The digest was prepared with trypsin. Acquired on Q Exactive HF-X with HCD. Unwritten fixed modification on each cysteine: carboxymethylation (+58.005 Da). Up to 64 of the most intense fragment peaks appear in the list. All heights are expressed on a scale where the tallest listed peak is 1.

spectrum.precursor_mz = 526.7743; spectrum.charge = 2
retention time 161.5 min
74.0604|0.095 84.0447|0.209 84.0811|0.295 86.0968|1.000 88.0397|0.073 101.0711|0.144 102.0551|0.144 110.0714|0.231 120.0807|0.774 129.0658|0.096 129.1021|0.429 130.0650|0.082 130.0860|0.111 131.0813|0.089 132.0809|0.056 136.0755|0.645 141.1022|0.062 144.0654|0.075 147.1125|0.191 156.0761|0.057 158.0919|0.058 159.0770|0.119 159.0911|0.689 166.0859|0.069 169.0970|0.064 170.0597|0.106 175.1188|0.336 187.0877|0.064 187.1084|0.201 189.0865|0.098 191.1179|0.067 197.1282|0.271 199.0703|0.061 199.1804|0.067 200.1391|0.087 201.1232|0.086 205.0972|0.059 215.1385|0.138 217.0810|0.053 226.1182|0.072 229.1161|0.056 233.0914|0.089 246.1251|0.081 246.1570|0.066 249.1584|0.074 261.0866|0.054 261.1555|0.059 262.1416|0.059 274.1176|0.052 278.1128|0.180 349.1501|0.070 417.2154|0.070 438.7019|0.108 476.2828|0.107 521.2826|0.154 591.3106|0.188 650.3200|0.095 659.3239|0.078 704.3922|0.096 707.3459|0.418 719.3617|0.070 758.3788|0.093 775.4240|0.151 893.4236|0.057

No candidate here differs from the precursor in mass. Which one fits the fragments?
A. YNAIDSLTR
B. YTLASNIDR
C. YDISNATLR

YNAIDSLTR, choice A.

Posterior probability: 0.99
Fragment assignments: 74.0604 imm(T) | 86.0968 imm(L/I) | 88.0397 imm(D) | 136.0755 imm(Y) | 158.0919 y1-NH3 | 175.1188 y1 | 261.0866 b2-NH3 | 278.1128 b2 | 349.1501 b3 | 476.2828 y4 | 591.3106 y5 | 704.3922 y6 | 775.4240 y7